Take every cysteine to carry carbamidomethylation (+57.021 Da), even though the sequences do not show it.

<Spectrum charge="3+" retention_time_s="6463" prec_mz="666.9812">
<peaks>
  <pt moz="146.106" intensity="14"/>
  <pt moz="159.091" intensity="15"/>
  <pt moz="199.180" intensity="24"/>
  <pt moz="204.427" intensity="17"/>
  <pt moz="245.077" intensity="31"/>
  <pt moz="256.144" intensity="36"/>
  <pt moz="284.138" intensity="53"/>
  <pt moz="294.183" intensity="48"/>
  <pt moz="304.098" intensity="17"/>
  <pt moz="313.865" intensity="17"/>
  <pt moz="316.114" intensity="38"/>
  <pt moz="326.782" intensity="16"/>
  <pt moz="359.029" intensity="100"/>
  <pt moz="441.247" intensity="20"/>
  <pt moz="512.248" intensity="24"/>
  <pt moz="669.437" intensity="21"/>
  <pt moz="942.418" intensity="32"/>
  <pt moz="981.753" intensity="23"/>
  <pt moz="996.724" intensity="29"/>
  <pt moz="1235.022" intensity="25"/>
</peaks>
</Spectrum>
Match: LLPWLDGMMDADEAFFK
Assignment confidence: 60%
Alternative assignments: none found
Interpreted peaks:
159.091 imm. W
199.180 a2
294.183 y2
304.098 int DGM
316.114 int ADE
441.247 y3
512.248 int PWLD
942.418 y8

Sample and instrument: Sample from Madurella mycetomatis. Madurella mycetomatis grain formation was studied in a Galleria mellonella larval infection model by transcriptomics. Sample conditions: strain: MM55; material: mycelia; treatment: iron limitation; time: 7 days; medium: iron-deplete yeast nitrogen base with glucose and glutamine, pH 6.5; extract: SDS lysate, FASP tryptic digest. Enzyme: trypsin. Fragmentation by HCD; spectra measured on Q Exactive.